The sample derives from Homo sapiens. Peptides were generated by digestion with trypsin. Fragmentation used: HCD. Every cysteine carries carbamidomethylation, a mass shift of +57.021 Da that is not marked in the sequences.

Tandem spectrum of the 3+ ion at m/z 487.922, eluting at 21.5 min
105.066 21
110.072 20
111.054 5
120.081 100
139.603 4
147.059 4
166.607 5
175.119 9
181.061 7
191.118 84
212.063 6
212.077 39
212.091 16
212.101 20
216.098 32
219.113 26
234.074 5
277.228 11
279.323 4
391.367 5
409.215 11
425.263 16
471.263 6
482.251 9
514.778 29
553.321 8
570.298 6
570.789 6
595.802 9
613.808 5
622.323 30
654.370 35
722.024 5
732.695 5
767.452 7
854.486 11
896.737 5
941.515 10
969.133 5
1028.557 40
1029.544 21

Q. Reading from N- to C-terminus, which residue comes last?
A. Arginine, written R.

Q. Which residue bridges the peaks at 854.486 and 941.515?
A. Subtraction gives 87.029, which matches the residue mass of serine (S) (87.032).

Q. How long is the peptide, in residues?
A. Length: 13 residues.

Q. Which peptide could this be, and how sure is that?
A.
1. AFSQSSSLTQHLR (99%)

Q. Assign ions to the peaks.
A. {"110.072": "immonium H", "120.081": "immonium F", "175.119": "y_1", "191.118": "a_2", "216.098": "int. SQ", "219.113": "b_2", "425.263": "y_3", "471.263": "y_8++", "514.778": "y_9++", "553.321": "y_4", "570.298": "y_10-NH3++", "613.808": "y_11-NH3++", "622.323": "y_11++", "654.370": "y_5", "767.452": "y_6", "854.486": "y_7", "941.515": "y_8", "1028.557": "y_9"}